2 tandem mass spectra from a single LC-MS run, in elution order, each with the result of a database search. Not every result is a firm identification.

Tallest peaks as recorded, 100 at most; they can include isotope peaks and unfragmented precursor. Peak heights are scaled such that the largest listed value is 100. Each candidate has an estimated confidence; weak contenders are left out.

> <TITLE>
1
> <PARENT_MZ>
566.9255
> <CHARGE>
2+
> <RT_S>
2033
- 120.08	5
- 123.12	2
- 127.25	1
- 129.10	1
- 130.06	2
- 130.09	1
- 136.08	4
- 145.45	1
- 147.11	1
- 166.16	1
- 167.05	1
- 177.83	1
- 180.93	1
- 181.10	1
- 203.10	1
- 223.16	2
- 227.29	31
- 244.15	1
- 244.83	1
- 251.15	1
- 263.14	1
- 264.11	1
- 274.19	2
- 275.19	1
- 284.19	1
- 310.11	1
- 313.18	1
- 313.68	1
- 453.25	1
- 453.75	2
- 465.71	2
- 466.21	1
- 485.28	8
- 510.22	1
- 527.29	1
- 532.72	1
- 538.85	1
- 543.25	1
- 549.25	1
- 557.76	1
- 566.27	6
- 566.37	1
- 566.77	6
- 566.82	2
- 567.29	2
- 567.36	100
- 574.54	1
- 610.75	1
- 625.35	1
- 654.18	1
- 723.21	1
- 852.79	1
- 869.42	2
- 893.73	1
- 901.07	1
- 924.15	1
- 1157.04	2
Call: not identified

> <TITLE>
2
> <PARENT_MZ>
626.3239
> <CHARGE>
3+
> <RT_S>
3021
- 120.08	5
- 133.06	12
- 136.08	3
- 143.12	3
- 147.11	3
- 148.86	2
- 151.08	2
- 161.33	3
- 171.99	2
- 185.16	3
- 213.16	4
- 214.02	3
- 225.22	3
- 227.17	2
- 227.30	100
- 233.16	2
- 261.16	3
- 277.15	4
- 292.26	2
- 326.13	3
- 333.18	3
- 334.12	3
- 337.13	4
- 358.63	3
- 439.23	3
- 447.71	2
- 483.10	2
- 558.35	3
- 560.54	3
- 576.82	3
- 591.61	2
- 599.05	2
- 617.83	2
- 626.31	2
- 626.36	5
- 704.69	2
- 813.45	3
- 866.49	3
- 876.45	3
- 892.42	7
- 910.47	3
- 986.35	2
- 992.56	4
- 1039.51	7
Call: unknown

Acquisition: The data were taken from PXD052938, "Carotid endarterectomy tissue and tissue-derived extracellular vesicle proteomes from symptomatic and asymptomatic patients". The analysed material came from Homo sapiens. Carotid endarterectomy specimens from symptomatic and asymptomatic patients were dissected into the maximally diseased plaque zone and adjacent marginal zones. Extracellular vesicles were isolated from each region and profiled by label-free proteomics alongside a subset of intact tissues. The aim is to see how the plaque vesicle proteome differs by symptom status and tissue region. Proteins were proteolysed with trypsin. Fragmentation was carried out by HCD, with Orbitrap Exploris 480 as the instrument.